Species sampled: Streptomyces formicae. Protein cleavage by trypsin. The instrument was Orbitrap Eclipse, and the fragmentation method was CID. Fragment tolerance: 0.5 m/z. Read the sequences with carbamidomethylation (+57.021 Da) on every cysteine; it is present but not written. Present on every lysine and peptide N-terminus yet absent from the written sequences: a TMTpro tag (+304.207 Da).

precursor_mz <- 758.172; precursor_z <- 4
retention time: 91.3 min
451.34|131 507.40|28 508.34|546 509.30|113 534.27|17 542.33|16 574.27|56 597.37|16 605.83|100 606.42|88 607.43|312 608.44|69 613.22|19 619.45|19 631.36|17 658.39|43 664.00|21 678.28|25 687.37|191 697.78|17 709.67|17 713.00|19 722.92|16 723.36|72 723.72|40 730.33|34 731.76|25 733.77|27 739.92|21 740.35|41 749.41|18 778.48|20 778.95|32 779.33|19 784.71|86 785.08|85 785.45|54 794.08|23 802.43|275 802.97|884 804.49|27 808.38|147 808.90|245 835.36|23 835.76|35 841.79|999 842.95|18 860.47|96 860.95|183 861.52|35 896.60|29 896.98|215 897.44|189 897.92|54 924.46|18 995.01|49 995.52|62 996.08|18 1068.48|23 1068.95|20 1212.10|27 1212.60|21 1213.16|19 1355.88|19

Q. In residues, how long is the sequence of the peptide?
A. 19 residues in total.

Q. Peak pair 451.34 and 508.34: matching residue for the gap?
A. The spacing comes out at 57.00. That corresponds to glycine (G), residue mass 57.02.

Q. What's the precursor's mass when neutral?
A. The neutral mass is 3028.659 Da, from (m/z − 1.00728) × 4.

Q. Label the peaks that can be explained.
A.
451.34	y1
508.34	y2
607.43	y3
678.28	y4
778.48	b3
605.83	b4++
739.92	b7++
896.98	b10++
995.01	b12++
1212.10	b16++
509.30	y2 M+1
608.44	y3 M+1

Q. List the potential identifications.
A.
#1 YYFKPGNAGWPVFDTAVGK | 99%

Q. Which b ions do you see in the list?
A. b3, b4, b7, b10, b12 and b16.

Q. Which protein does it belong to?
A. Acyltransferase (J4032_13190, A0ABY3WRD2), residues 131 to 149 (shared; other genes: 1).

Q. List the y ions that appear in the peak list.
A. y1, y2, y3 and y4.

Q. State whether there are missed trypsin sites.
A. No, none.